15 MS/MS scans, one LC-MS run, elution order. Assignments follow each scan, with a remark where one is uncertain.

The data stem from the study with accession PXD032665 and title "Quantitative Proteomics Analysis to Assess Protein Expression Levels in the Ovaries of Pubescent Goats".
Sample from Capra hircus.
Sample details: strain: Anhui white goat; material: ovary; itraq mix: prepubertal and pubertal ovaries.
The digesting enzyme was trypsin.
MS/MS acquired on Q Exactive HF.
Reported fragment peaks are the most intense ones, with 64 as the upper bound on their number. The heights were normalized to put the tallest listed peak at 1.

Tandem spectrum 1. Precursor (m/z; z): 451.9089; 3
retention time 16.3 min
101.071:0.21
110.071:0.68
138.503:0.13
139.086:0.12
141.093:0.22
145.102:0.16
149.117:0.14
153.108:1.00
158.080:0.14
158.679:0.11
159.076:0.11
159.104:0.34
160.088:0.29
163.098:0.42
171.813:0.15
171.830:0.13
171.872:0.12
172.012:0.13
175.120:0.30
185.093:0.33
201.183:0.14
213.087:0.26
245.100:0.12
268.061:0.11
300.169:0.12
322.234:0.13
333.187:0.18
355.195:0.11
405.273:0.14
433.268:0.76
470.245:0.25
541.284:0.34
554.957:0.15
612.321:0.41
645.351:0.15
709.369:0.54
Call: [iTRAQ8plex]-QPDPAAHSAR (98%)
Fragment assignments:
* 101.071 = imm Q
* 110.071 = imm H
* 159.076 = int SA
* 175.120 = y1
* 185.093 = int PD-CO
* 213.087 = int PD
* 333.187 = y3
* 355.195 = y7 2+
* 405.273 = a1
* 433.268 = b1
* 470.245 = y4
* 541.284 = y5
* 612.321 = y6
* 645.351 = b3
* 709.369 = y7

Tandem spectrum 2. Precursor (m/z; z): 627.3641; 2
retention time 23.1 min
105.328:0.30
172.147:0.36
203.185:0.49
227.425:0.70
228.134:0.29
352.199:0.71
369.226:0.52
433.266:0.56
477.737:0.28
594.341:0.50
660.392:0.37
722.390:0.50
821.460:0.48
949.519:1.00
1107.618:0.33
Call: [iTRAQ8plex]-QVQPQPPR (80%)
Fragment assignments:
* 228.134 = int VQ
* 352.199 = y3-NH3
* 369.226 = y3
* 433.266 = b1
* 594.341 = y5
* 660.392 = b3
* 722.390 = y6
* 821.460 = y7

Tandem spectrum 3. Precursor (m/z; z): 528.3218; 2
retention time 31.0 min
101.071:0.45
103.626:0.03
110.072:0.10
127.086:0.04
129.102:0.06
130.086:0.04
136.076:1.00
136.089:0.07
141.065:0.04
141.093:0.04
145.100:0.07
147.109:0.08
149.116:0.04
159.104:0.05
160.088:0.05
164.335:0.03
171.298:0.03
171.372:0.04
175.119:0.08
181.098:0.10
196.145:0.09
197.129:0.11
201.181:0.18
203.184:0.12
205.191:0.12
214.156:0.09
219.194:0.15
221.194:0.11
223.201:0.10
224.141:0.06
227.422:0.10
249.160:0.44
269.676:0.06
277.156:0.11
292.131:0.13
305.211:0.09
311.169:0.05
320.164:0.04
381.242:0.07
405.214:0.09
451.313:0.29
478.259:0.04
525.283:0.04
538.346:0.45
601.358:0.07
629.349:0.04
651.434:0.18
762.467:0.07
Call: [Acetyl]-PAPPLSK[iTRAQ8plex] (35%)
Fragment assignments:
* 305.211 = intact tag
* 405.214 = b4
* 451.313 = y1
* 538.346 = y2
* 651.434 = y3

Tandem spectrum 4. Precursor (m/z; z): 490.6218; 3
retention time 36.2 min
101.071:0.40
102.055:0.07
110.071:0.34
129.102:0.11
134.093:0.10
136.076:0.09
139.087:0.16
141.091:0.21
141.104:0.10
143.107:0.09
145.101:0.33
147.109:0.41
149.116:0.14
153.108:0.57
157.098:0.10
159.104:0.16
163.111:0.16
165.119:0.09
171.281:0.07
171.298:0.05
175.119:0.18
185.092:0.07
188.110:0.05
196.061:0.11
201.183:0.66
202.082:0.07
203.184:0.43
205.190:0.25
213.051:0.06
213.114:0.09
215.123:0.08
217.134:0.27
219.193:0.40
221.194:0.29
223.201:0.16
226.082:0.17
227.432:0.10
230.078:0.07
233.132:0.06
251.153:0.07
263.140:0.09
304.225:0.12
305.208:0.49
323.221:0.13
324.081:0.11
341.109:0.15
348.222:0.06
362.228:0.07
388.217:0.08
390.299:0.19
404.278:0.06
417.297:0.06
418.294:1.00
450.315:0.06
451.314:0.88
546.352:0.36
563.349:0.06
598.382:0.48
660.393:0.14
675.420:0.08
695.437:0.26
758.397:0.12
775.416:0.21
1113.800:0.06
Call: [iTRAQ8plex]-IQNDPFK[iTRAQ8plex] (85%)
Fragment assignments:
* 101.071 = imm Q
* 305.208 = intact tag
* 348.222 = y3 2+
* 390.299 = a1
* 418.294 = b1
* 451.314 = y1
* 546.352 = b2
* 598.382 = y2
* 660.393 = b3
* 695.437 = y3
* 758.397 = b4-NH3
* 775.416 = b4

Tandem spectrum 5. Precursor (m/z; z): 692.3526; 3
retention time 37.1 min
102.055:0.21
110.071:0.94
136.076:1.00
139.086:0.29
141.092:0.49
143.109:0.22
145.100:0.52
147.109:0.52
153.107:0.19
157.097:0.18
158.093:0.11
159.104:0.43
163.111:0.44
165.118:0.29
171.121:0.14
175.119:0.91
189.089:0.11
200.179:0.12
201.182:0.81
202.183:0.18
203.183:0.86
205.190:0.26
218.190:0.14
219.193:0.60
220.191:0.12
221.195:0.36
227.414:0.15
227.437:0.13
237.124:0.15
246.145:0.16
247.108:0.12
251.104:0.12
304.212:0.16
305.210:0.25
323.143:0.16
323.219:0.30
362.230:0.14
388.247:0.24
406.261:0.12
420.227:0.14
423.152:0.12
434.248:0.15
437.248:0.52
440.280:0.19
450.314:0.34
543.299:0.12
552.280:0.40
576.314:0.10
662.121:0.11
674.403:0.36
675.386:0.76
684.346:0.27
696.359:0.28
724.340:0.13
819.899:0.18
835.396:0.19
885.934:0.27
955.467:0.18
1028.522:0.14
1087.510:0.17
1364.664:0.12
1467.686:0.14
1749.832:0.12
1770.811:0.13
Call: none found

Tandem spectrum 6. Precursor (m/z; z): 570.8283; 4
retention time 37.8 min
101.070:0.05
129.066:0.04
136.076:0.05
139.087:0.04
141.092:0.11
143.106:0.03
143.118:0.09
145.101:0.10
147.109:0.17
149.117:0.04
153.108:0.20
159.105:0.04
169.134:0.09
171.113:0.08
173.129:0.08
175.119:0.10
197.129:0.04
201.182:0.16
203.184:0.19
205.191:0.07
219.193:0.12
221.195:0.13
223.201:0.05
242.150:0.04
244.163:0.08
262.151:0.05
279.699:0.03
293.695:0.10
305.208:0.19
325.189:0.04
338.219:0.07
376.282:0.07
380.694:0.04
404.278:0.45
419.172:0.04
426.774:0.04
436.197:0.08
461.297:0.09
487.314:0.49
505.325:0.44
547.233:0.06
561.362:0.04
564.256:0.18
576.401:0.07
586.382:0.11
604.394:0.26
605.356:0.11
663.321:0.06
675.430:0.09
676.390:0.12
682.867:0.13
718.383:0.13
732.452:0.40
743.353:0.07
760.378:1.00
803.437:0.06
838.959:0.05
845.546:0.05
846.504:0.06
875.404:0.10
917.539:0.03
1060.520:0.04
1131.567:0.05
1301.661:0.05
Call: no reliable match

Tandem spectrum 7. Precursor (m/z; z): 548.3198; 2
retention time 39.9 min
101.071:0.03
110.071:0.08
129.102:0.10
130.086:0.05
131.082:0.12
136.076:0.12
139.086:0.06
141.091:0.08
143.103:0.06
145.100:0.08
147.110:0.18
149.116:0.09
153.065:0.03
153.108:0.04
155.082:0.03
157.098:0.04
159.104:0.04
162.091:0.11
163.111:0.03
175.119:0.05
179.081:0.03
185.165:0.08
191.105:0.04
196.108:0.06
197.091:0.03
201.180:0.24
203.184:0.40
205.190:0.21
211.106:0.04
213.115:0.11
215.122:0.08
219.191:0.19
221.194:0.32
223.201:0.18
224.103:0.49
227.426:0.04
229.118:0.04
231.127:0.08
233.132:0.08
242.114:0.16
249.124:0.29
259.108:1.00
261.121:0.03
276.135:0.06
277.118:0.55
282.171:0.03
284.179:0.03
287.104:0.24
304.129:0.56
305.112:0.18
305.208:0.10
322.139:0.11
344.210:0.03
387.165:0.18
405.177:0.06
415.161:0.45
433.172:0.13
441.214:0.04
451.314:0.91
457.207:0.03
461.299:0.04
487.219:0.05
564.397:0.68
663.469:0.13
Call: unassigned

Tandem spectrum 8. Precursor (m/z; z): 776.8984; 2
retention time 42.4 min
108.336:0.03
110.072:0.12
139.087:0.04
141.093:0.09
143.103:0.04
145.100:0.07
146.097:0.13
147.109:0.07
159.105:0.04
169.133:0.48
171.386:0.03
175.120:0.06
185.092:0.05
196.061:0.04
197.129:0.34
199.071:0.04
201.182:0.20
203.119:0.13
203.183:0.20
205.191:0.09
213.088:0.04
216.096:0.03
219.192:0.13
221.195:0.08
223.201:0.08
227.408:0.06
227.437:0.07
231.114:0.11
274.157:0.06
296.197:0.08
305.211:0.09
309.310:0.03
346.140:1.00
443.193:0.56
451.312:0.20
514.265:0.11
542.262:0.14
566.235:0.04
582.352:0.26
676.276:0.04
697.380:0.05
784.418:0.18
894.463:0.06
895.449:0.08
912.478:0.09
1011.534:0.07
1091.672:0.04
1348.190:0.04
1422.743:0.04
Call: unknown

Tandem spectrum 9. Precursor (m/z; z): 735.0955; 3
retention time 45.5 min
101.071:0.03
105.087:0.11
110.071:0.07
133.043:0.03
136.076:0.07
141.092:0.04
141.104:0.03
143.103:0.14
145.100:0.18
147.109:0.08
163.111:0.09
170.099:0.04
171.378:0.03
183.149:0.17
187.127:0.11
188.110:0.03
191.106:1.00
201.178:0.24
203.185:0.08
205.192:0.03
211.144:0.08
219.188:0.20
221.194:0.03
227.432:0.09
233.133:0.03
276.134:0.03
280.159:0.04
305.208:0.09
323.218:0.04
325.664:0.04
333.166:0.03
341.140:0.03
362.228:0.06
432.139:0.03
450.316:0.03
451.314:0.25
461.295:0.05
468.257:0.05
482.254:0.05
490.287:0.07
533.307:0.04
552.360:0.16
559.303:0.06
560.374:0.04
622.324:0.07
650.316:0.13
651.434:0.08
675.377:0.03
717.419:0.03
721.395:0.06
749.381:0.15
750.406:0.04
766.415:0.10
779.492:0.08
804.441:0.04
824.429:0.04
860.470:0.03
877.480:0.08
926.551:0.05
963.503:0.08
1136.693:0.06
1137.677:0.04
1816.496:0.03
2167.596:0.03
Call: none found

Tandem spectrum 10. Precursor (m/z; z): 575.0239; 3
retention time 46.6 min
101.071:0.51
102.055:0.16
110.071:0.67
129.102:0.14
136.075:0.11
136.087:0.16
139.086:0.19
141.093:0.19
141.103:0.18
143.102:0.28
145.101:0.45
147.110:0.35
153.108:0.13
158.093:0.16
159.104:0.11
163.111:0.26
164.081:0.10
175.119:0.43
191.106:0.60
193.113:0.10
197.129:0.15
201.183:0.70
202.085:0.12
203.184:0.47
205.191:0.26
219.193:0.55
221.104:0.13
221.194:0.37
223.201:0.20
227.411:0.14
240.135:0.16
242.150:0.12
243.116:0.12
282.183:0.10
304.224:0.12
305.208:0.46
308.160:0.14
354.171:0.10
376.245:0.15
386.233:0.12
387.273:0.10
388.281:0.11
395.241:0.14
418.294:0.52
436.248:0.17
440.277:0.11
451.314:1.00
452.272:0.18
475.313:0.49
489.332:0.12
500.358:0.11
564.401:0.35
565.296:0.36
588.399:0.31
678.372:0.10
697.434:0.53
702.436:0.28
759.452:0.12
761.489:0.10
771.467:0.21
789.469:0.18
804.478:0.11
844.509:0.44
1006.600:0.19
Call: [iTRAQ8plex]-LGINSLQELK[iTRAQ8plex] (90%)
Fragment assignments:
* 101.071 = imm Q
* 102.055 = imm E
* 305.208 = intact tag
* 418.294 = b1
* 451.314 = y1
* 475.313 = b2
* 564.401 = y2
* 588.399 = b3
* 702.436 = b4
* 771.467 = b5-H2O
* 789.469 = b5
* 804.478 = y4-NH3

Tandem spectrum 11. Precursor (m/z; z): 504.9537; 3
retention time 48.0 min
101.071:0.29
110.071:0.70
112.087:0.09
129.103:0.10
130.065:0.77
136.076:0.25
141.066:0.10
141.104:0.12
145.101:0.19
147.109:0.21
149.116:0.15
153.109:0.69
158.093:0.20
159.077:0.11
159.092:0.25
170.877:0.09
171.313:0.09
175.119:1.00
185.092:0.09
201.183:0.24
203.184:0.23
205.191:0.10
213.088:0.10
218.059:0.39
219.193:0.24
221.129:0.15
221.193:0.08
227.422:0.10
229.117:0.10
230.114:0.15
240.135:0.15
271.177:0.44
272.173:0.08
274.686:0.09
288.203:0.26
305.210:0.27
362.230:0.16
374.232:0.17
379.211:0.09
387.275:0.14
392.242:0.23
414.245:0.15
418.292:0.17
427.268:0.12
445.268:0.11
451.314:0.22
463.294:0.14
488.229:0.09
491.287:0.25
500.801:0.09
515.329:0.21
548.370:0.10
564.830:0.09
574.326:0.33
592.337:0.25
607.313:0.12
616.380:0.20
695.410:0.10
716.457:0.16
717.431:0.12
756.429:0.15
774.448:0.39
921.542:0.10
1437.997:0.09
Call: [iTRAQ8plex]-WTFGTTQVLR (99%)
Fragment assignments:
* 101.071 = imm Q
* 112.087 = imm R-NH3
* 158.093 = y1-NH3
* 159.092 = imm W
* 175.119 = y1
* 271.177 = y2-NH3
* 288.203 = y2
* 379.211 = y7-NH3 2+
* 387.275 = y3
* 463.294 = a1
* 491.287 = b1
* 515.329 = y4
* 574.326 = b2-H2O
* 592.337 = b2
* 616.380 = y5
* 717.431 = y6
* 756.429 = y7-H2O
* 774.448 = y7

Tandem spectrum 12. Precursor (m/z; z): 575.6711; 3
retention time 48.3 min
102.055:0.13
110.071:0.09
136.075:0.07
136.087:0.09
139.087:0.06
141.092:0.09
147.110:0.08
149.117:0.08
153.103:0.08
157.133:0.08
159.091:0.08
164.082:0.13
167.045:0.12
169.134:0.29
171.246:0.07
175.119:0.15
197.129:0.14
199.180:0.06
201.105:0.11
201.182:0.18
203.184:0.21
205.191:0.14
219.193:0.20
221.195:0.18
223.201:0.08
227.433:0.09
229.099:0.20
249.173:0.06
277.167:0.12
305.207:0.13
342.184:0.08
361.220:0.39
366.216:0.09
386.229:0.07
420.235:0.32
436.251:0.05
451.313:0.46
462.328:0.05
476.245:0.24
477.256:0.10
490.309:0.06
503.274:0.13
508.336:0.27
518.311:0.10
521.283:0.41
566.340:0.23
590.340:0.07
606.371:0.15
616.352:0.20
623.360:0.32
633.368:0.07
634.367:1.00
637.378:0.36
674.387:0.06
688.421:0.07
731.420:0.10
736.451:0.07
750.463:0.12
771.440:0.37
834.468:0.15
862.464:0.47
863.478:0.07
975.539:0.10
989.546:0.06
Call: [iTRAQ8plex]-DTLPMIIADK[iTRAQ8plex] (99%)
Fragment assignments:
* 342.184 = int LPM
* 420.235 = b1
* 451.313 = y1
* 503.274 = b2-H2O
* 521.283 = b2
* 566.340 = y2
* 606.371 = a3
* 616.352 = b3-H2O
* 634.367 = b3
* 637.378 = y3
* 731.420 = b4
* 750.463 = y4
* 834.468 = a5
* 862.464 = b5
* 975.539 = b6

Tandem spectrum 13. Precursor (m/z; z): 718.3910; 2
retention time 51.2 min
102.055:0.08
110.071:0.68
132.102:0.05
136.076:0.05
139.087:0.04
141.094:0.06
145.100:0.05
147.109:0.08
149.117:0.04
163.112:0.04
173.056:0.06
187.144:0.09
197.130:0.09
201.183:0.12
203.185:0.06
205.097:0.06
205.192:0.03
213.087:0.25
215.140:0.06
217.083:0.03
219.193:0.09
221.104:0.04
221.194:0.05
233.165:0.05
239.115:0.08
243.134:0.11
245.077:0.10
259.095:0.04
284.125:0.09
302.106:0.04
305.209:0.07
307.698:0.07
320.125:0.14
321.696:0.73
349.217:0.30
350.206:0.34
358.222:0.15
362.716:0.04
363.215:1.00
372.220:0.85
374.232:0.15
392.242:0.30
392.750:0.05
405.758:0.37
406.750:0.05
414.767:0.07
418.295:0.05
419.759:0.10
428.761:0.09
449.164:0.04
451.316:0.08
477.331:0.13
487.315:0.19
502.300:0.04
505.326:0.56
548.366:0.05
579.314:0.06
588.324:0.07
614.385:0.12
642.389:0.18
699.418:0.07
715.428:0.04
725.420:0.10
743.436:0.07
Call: no confident match

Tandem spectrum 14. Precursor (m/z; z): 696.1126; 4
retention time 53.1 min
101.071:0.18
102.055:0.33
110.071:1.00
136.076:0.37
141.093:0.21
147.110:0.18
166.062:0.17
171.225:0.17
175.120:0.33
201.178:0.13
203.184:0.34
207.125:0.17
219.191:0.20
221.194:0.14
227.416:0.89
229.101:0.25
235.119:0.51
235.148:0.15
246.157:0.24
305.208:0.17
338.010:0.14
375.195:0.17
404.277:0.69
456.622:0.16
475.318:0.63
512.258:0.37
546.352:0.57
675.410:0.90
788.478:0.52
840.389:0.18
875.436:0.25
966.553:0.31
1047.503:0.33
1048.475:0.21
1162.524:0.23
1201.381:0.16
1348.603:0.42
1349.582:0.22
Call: [iTRAQ8plex]-VAAELLALNPHWDGDTVYHEAR (99%)
Fragment assignments:
* 102.055 = imm E
* 110.071 = imm H
* 136.076 = imm Y
* 175.120 = y1
* 207.125 = int PH-CO
* 235.119 = int PH
* 246.157 = y2
* 375.195 = y3
* 404.277 = b1
* 475.318 = b2
* 512.258 = y4
* 546.352 = b3
* 675.410 = b4
* 788.478 = b5
* 875.436 = y7
* 1047.503 = y9
* 1162.524 = y10
* 1348.603 = y11

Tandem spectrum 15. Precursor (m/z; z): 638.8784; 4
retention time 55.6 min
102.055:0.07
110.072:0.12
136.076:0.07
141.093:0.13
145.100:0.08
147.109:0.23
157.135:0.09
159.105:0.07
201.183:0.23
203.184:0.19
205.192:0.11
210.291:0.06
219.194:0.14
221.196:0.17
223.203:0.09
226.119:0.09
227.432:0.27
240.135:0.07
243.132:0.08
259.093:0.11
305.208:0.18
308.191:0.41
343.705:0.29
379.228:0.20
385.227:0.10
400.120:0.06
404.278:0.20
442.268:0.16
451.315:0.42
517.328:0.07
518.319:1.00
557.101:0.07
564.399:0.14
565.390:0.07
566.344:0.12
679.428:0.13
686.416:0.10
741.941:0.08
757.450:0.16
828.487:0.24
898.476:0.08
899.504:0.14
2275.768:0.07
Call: [iTRAQ8plex]-VNPAAALEELEK[iTRAQ8plex]LDK[iTRAQ8plex] (99%)
Fragment assignments:
* 102.055 = imm E
* 240.135 = int PAA
* 404.278 = b1
* 451.315 = y1
* 518.319 = b2
* 566.344 = y2
* 679.428 = y3
* 686.416 = b4
* 741.941 = y7 2+
* 757.450 = b5
* 828.487 = b6